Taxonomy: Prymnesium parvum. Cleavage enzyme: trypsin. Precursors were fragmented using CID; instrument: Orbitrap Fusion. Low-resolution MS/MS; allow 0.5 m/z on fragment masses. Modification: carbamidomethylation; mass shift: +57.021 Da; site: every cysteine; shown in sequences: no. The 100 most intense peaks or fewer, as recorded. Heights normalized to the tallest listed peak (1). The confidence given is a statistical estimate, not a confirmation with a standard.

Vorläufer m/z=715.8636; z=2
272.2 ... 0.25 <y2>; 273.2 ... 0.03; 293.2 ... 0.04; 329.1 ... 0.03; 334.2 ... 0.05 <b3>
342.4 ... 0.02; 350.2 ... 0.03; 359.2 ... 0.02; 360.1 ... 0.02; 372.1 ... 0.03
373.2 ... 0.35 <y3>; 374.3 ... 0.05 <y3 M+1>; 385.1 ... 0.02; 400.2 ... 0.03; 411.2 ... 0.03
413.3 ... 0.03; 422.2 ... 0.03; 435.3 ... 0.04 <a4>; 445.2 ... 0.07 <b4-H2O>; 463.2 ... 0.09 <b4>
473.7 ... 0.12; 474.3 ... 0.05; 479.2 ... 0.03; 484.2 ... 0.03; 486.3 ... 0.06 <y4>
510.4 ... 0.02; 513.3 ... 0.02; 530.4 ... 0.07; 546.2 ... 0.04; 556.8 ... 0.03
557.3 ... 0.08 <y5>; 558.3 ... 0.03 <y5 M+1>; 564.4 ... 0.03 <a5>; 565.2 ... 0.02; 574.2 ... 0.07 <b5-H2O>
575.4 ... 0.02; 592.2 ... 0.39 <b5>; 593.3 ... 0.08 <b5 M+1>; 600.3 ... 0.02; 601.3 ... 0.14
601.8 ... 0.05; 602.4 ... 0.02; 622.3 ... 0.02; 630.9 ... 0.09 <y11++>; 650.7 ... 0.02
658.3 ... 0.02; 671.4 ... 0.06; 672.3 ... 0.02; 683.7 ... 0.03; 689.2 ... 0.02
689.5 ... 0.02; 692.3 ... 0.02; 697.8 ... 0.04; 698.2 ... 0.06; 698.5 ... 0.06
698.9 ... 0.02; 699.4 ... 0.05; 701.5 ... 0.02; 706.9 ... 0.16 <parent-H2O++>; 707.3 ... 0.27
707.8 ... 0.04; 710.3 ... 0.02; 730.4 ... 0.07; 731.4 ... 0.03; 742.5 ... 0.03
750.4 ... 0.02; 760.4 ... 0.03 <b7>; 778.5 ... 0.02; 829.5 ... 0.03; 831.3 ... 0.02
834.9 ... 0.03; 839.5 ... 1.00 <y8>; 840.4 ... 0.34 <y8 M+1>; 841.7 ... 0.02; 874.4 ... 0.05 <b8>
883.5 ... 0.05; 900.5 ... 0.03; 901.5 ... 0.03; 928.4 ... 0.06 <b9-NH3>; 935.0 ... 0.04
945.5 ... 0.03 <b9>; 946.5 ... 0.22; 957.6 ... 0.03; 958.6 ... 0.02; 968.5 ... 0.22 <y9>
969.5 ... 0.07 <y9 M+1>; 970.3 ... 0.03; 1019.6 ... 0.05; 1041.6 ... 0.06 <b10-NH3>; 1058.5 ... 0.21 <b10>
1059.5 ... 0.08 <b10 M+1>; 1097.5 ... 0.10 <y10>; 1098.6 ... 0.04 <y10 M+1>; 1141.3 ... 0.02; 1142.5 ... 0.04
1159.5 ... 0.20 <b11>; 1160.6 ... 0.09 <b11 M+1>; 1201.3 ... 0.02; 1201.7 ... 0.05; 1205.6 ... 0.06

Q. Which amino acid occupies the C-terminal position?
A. The residue is arginine (R).

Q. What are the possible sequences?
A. LGYEEPANALTPR
Estimated confidence: firm, 99%

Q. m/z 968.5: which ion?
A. Peak at m/z 968.5, assigned y9: the last 9 residues (EPANALTPR), charge 1+.

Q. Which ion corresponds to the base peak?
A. The identity of the m/z 839.5 peak is y8: the last 8 residues (PANALTPR), charge 1+.

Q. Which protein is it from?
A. Ras-GAP domain-containing protein (AB1Y20_012070, A0AB34IN32), residues 384 to 396.

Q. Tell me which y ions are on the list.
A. y2, y3, y4, y5, y8, y9, y10 and y11.